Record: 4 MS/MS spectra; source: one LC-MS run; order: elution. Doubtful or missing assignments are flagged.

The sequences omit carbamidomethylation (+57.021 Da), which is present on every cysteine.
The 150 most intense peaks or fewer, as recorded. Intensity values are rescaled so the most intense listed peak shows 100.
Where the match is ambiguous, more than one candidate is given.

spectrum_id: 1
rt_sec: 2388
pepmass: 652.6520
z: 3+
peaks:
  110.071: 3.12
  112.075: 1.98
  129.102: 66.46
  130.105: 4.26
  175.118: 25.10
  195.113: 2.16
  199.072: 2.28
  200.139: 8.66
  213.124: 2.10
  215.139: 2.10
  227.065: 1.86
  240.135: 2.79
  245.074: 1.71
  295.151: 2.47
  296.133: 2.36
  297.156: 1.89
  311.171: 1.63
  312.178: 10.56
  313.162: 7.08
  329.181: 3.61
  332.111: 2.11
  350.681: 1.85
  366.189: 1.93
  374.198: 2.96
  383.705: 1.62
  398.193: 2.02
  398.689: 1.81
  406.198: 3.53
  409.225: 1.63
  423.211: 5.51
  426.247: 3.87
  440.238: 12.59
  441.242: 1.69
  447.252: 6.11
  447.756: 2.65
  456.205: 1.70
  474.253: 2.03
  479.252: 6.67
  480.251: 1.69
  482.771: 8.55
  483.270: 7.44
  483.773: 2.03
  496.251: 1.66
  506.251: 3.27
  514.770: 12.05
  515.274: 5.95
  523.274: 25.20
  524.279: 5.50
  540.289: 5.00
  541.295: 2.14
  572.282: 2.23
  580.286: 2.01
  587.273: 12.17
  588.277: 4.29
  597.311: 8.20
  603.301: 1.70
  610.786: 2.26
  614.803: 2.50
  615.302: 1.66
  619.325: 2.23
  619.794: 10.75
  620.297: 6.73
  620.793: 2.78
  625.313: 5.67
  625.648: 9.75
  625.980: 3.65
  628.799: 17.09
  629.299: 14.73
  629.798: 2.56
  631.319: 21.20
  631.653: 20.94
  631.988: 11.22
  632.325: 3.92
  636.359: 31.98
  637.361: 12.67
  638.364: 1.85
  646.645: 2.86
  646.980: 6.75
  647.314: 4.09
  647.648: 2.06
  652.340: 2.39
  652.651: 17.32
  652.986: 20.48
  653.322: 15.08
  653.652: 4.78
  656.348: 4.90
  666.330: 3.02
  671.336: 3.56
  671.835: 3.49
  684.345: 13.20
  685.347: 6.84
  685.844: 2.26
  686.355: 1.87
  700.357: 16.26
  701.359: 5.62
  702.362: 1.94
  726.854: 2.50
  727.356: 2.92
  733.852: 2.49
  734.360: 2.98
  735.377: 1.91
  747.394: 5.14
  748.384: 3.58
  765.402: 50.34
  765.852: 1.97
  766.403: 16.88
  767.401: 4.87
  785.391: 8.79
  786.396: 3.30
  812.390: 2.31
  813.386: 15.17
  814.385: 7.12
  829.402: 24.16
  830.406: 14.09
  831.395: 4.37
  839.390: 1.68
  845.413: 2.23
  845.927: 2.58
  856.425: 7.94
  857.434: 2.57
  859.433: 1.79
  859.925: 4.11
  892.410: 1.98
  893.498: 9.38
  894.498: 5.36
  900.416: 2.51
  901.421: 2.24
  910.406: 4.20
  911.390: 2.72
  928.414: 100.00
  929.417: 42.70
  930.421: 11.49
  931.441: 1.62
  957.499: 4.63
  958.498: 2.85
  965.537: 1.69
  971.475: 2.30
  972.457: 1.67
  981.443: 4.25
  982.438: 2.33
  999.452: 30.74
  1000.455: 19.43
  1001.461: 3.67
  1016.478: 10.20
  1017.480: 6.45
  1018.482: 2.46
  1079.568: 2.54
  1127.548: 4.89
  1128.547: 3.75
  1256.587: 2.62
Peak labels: 175.118: y1 +R | 312.178: y2 +H | 440.238: y3 +Q | 587.273: y4 +M[Oxidation] | 700.357: y5 +I | 350.681: y5²⁺ | 829.402: y6 +E | 957.499: y7 +K | 479.252: y7²⁺ | 514.770: y8²⁺ +A | 572.282: y9²⁺ +D | 765.852: y14²⁺ | 313.162: b2 +[Formyl]-QR | 426.247: b3 +L | 540.289: b5 +GG | 597.311: b6 +G | 684.345: b7 +S | 813.386: b8 +E | 928.414: b9 +D | 999.452: b10 +A | 1127.548: b11 +K | 1256.587: b12 +E | 628.799: b12²⁺ | 423.211: y3-NH3 | 523.274: y4-CH4SO | 636.359: y5-CH4SO | 765.402: y6-CH4SO | 406.198: y6-H2O²⁺ | 893.498: y7-CH4SO | 447.252: y7-CH4SO²⁺ | 482.771: y8-CH4SO²⁺ | 506.251: y8-NH3²⁺ | 1079.568: y9-CH4SO | 733.852: y14-CH4SO²⁺ | 295.151: b2-H2O | 296.133: b2-NH3 | 409.225: b3-NH3 | 580.286: b6-NH3 | 666.330: b7-H2O | 398.193: b8-H2O²⁺ | 910.406: b9-H2O | 911.390: b9-NH3 | 981.443: b10-H2O | 619.794: b12-H2O²⁺ | 656.348: a7 | 785.391: a8 | 900.416: a9 | 631.319: p-CH4SO³⁺ | 646.645: p-H2O³⁺ | 646.980: p-NH3³⁺ | 652.651: p³⁺ | 200.139: internal-AK | 311.171: internal-AKE-H2O | 329.181: internal-AKE | 332.111: internal-SED | 110.071: imm. H | 441.242: y3 isotope | 447.756: y7-CH4SO²⁺ isotope | 483.270: y8-CH4SO²⁺ isotope | 483.773: y8-CH4SO²⁺ 2nd isotope | 515.274: y8²⁺ isotope | 524.279: y4-CH4SO isotope | 541.295: b5 isotope | 588.277: y4 isotope | 620.297: b12-H2O²⁺ isotope | 620.793: b12-H2O²⁺ 2nd isotope | 629.299: b12²⁺ isotope | 629.798: b12²⁺ 2nd isotope | 631.653: p-CH4SO³⁺ isotope | 631.988: p-CH4SO³⁺ 2nd isotope | 632.325: p-CH4SO³⁺ 3rd isotope | 637.361: y5-CH4SO isotope | 638.364: y5-CH4SO 2nd isotope | 647.314: p-NH3³⁺ isotope | 647.648: p-NH3³⁺ 2nd isotope | 652.986: p³⁺ isotope | 653.322: p³⁺ 2nd isotope | 653.652: p³⁺ 3rd isotope | 685.347: b7 isotope | 686.355: b7 2nd isotope | 701.359: y5 isotope | 702.362: y5 2nd isotope | 734.360: y14-CH4SO²⁺ isotope | 766.403: y6-CH4SO isotope | 767.401: y6-CH4SO 2nd isotope | 786.396: a8 isotope | 814.385: b8 isotope | 830.406: y6 isotope | 894.498: y7-CH4SO isotope | 901.421: a9 isotope | 929.417: b9 isotope | 930.421: b9 2nd isotope | 958.498: y7 isotope | 1000.455: b10 isotope | 1001.461: b10 2nd isotope | 1128.547: b11 isotope
Top candidate: [Formyl]-QRLGGGSEDAKEIM[Oxidation]QHR (0.90)

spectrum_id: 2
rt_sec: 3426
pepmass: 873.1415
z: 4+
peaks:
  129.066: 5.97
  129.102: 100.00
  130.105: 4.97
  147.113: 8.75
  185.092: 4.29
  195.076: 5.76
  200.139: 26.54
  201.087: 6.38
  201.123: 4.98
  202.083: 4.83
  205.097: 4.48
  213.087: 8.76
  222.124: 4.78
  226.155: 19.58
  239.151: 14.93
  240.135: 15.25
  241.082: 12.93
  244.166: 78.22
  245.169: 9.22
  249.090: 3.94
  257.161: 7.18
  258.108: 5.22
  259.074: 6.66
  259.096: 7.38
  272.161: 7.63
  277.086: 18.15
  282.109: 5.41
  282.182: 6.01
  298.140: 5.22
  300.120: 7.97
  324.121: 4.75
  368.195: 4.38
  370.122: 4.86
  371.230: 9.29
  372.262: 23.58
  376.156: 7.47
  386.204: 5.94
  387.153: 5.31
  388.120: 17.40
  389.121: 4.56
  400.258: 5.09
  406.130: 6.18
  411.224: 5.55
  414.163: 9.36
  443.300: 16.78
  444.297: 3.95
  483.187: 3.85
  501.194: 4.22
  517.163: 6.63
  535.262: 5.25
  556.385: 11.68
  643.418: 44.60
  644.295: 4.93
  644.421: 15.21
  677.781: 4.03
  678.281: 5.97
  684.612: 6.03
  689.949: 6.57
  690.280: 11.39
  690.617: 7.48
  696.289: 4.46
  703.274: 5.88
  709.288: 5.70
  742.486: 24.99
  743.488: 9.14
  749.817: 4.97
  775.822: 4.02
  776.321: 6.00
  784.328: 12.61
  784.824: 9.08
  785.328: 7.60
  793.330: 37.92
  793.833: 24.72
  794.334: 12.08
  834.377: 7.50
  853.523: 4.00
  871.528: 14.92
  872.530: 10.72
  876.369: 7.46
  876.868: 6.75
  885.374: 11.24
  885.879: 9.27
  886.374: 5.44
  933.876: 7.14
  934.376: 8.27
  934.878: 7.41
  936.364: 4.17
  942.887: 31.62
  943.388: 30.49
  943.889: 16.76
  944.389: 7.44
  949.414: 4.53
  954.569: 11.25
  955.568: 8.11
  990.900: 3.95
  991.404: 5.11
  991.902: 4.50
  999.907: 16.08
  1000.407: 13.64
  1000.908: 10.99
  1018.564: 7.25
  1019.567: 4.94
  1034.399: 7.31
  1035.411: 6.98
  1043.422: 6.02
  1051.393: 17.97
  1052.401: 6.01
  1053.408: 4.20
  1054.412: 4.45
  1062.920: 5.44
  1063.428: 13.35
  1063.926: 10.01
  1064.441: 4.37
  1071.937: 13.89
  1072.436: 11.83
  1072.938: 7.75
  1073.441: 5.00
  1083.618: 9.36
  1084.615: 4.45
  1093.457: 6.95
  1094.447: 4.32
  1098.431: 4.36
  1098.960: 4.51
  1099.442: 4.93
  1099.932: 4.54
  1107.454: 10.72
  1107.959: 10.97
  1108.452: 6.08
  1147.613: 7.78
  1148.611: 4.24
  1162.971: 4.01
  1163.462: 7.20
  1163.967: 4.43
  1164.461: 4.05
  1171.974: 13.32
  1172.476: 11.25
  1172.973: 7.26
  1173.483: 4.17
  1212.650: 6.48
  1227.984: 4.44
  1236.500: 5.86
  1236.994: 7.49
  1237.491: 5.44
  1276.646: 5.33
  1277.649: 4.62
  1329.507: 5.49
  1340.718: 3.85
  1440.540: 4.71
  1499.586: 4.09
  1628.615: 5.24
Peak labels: 147.113: y1 +K | 244.166: y2 +P | 372.262: y3 +K | 443.300: y4 +A | 556.385: y5 +L | 643.418: y6 +S | 742.486: y7 +V | 871.528: y8 +E | 1018.564: y9 +M[Oxidation] | 1147.613: y10 +E | 1276.646: y11 +E | 949.414: y26³⁺ | 257.161: b2 +KQ | 386.204: b3 +E | 644.295: b5 +EE | 936.364: b7 +EM[Dioxidation] | 1051.393: b8 +D | 677.781: b10²⁺ +FR | 749.817: b12²⁺ +SG | 793.330: b13²⁺ +S | 885.374: b15²⁺ +PS | 942.887: b16²⁺ +D | 999.907: b17²⁺ +N | 1043.422: b18²⁺ +S | 1071.937: b19²⁺ +G | 1107.454: b20²⁺ +A | 1171.974: b21²⁺ +E | 1236.500: b22²⁺ +E | 129.102: y1-H2O | 226.155: y2-H2O | 853.523: y8-H2O | 954.569: y9-CH4SO | 1212.650: y11-CH4SO | 1340.718: y13-CH4SO | 239.151: b2-H2O | 240.135: b2-NH3 | 368.195: b3-H2O | 185.092: b3-NH3²⁺ | 784.328: b13-H2O²⁺ | 876.369: b15-H2O²⁺ | 933.876: b16-H2O²⁺ | 990.900: b17-H2O²⁺ | 1062.920: b19-H2O²⁺ | 1063.428: b19-NH3²⁺ | 1162.971: b21-H2O²⁺ | 1163.462: b21-NH3²⁺ | 129.066: internal-GA | 200.139: internal-AK | 201.087: internal-AE | 201.123: internal-SL | 202.083: internal-NS | 241.082: internal-EE-H2O | 249.090: internal-EM[Oxidation]-CO | 258.108: internal-QE | 259.074: internal-EM[Oxidation]-H2O | 259.096: internal-EE | 272.161: internal-SLA | 277.086: internal-EM[Oxidation] | 282.109: internal-PSD-H2O | 300.120: internal-PSD | 371.230: internal-VSLA | 376.156: internal-M[Oxidation]EV | 387.153: internal-QEE | 388.120: internal-EEM[Oxidation]-H2O | 400.258: internal-SLAK | 406.130: internal-EEM[Oxidation] | 414.163: internal-PSDN | 501.194: internal-PSDNS | 130.105: y1-H2O isotope | 245.169: y2 isotope | 389.121: internal-EEM[Oxidation]-H2O isotope | 644.421: y6 isotope | 678.281: b10²⁺ isotope | 743.488: y7 isotope | 784.824: b13-H2O²⁺ isotope | 785.328: b13-H2O²⁺ 2nd isotope | 793.833: b13²⁺ isotope | 794.334: b13²⁺ 2nd isotope | 872.530: y8 isotope | 876.868: b15-H2O²⁺ isotope | 885.879: b15²⁺ isotope | 886.374: b15²⁺ 2nd isotope | 934.376: b16-H2O²⁺ isotope | 934.878: b16-H2O²⁺ 2nd isotope | 943.388: b16²⁺ isotope | 943.889: b16²⁺ 2nd isotope | 944.389: b16²⁺ 3rd isotope | 955.568: y9-CH4SO isotope | 991.404: b17-H2O²⁺ isotope | 991.902: b17-H2O²⁺ 2nd isotope | 1000.407: b17²⁺ isotope | 1000.908: b17²⁺ 2nd isotope | 1019.567: y9 isotope | 1052.401: b8 isotope | 1053.408: b8 2nd isotope | 1054.412: b8 3rd isotope | 1063.926: b19-NH3²⁺ isotope | 1072.436: b19²⁺ isotope | 1072.938: b19²⁺ 2nd isotope | 1073.441: b19²⁺ 3rd isotope | 1107.959: b20²⁺ isotope | 1108.452: b20²⁺ 2nd isotope | 1148.611: y10 isotope | 1163.967: b21-NH3²⁺ isotope | 1164.461: b21-NH3²⁺ 2nd isotope | 1172.476: b21²⁺ isotope | 1172.973: b21²⁺ 2nd isotope | 1173.483: b21²⁺ 3rd isotope | 1236.994: b22²⁺ isotope | 1237.491: b22²⁺ 2nd isotope | 1277.649: y11 isotope
Top candidate: KQEEEEM[Dioxidation]DFRSGSPSDNSGAEEM[Oxidation]EVSLAKPK (0.85)

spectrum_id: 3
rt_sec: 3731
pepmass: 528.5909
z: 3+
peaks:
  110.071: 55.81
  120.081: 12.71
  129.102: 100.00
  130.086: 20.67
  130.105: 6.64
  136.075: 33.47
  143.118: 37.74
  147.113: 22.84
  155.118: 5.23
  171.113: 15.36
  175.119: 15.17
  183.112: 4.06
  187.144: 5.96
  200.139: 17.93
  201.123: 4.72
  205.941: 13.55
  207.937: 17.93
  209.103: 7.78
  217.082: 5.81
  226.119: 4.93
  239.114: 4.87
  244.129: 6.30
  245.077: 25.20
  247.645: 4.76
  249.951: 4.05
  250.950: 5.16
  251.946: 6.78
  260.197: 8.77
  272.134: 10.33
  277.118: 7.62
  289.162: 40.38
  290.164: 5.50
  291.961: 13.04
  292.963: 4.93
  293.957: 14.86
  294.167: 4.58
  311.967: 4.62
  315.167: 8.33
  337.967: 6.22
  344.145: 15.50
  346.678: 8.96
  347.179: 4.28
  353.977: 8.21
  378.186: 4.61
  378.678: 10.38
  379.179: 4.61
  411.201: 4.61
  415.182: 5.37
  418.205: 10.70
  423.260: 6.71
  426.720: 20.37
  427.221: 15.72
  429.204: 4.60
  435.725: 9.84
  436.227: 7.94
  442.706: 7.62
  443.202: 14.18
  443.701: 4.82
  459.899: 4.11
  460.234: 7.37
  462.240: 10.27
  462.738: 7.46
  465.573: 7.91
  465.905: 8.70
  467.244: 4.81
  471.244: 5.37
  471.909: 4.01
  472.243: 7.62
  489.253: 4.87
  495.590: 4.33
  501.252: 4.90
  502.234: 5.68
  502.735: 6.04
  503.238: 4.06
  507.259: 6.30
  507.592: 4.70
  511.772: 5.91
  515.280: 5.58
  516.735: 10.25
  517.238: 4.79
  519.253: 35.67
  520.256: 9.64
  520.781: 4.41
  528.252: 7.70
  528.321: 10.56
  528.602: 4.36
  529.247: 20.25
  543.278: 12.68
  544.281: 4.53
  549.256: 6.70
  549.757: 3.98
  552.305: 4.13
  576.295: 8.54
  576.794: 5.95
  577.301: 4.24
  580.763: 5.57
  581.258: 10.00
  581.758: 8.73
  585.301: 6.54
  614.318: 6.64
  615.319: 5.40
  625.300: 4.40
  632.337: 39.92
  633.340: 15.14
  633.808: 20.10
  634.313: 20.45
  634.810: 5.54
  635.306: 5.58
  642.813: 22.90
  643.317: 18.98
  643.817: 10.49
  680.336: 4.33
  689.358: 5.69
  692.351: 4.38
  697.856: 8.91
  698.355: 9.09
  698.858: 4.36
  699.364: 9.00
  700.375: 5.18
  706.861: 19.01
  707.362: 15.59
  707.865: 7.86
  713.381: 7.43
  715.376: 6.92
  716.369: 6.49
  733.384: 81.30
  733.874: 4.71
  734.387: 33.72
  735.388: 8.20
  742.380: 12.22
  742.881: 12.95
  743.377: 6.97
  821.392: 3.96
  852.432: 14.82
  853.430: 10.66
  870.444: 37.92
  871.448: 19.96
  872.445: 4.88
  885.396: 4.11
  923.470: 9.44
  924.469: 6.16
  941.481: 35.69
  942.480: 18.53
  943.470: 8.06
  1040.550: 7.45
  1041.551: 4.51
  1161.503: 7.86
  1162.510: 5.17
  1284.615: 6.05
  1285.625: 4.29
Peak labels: 147.113: y1 +K | 260.197: y2 +L | 423.260: y3 +Y | 552.305: y4 +E | 294.167: b2 +HR | 247.645: b4²⁺ +VT | 378.678: b6²⁺ +M[Oxidation]N[Deamidated] | 885.396: b7 +E | 443.202: b7²⁺ | 516.735: b8²⁺ +F | 1161.503: b9 +E | 581.258: b9²⁺ | 129.102: y1-H2O | 130.086: y1-NH3 | 692.351: b6-CH4SO | 821.392: b7-CH4SO | 507.259: p-CH4SO³⁺ | 110.071: imm. H | 120.081: imm. F | 136.075: imm. Y | 130.105: y1-H2O isotope | 379.179: b6²⁺ isotope | 443.701: b7²⁺ isotope | 507.592: p-CH4SO³⁺ isotope | 517.238: b8²⁺ isotope | 581.758: b9²⁺ isotope | 1162.510: b9 isotope
Top candidate: HRVTM[Oxidation]N[Deamidated]EFEYLK (0.80)

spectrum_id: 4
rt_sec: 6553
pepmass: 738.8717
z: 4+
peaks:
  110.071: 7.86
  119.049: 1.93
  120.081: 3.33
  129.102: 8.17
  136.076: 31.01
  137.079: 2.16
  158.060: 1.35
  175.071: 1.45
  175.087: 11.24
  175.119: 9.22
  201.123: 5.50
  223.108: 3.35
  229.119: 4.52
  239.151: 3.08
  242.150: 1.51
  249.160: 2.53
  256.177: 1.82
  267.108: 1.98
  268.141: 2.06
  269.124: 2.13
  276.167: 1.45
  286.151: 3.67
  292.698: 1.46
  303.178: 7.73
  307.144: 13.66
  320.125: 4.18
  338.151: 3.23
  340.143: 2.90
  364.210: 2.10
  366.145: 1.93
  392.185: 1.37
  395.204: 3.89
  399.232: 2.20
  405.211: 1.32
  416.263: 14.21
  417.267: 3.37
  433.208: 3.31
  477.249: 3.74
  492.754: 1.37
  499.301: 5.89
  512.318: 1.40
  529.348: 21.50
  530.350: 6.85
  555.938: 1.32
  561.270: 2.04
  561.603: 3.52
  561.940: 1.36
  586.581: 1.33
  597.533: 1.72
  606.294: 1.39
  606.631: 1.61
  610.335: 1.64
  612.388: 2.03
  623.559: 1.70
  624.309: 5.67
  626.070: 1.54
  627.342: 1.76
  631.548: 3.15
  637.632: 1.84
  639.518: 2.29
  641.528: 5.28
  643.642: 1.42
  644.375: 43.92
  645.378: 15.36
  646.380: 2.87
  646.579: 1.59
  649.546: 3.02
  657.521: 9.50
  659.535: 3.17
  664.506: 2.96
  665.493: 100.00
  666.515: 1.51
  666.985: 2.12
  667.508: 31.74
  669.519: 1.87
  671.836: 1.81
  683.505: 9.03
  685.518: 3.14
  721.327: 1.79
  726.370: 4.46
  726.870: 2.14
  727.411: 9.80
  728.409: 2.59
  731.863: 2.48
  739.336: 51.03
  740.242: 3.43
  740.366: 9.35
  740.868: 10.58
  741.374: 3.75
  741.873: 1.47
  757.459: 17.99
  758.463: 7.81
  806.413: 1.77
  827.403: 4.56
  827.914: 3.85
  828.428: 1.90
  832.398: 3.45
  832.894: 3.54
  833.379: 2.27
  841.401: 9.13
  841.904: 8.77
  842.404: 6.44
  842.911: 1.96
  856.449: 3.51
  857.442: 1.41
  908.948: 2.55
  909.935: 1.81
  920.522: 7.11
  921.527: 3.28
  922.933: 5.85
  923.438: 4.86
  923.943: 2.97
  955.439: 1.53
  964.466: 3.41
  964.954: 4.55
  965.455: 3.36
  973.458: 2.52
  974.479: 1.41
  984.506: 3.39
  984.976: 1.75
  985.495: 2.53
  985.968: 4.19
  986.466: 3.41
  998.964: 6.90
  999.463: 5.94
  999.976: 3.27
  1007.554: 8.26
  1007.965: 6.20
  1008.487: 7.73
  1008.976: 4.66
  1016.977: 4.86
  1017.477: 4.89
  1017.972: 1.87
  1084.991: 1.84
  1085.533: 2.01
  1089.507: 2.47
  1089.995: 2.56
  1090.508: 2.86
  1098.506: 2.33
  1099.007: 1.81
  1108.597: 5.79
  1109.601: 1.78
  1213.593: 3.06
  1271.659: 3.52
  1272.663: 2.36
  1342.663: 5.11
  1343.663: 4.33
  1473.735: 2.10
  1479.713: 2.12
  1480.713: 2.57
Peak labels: 175.119: y1 +R | 303.178: y2 +Q | 416.263: y3 +L | 529.348: y4 +L | 644.375: y5 +D | 757.459: y6 +I | 920.522: y7 +Y | 1007.554: y8 +S | 1108.597: y9 +T | 1271.659: y10 +Y | 1473.735: y11 +W[Oxidation] | 984.976: y15²⁺ | 256.177: b2 +VR | 499.301: b4 +KD | 612.388: b5 +I | 727.411: b6 +D | 364.210: b6²⁺ | 856.449: b7 +E | 984.506: b8 +Q | 492.754: b8²⁺ | 405.211: b10³⁺ +TQ | 1342.663: b11 +E | 671.836: b11²⁺ | 1479.713: b12 +H | 841.401: b13²⁺ +W[Oxidation] | 561.270: b13³⁺ | 922.933: b14²⁺ +Y | 973.458: b15²⁺ +T | 1016.977: b16²⁺ +S | 1098.506: b17²⁺ +Y | 399.232: y3-NH3 | 512.318: y4-NH3 | 627.342: y5-NH3 | 239.151: b2-NH3 | 120.081: b2-NH3²⁺ | 832.398: b13-H2O²⁺ | 964.954: b15-NH3²⁺ | 1007.965: b16-H2O²⁺ | 1089.507: b17-H2O²⁺ | 1089.995: b17-NH3²⁺ | 201.123: internal-DI-CO | 229.119: internal-DI | 242.150: internal-LQ | 267.108: internal-EH | 338.151: internal-W[Oxidation]Y-CO | 340.143: internal-HW[Oxidation] | 366.145: internal-W[Oxidation]Y | 392.185: internal-YID | 110.071: imm. H | 136.076: imm. Y | 137.079: imm. Y isotope | 417.267: y3 isotope | 530.350: y4 isotope | 561.603: b13³⁺ isotope | 561.940: b13³⁺ 2nd isotope | 645.378: y5 isotope | 646.380: y5 2nd isotope | 728.409: b6 isotope | 758.463: y6 isotope | 832.894: b13-H2O²⁺ isotope | 841.904: b13²⁺ isotope | 842.404: b13²⁺ 2nd isotope | 842.911: b13²⁺ 3rd isotope | 921.527: y7 isotope | 923.438: b14²⁺ isotope | 923.943: b14²⁺ 2nd isotope | 965.455: b15-NH3²⁺ isotope | 1017.477: b16²⁺ isotope | 1017.972: b16²⁺ 2nd isotope | 1099.007: b17²⁺ isotope | 1109.601: y9 isotope | 1272.663: y10 isotope | 1343.663: b11 isotope | 1480.713: b12 isotope
Top candidate: VRKDIDEQTQEHW[Oxidation]YTSYIDLLQR (0.90)

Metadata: Sample origin: Homo sapiens. Sample conditions: strain: HEK293T; material: cells; genotype: HA-AKT1 overexpression; time: 48 h post transfection; extract: HA immunoprecipitation, AKT1 gel band. The sample was digested using trypsin. Instrument: Orbitrap Fusion Lumos (fragmentation by HCD).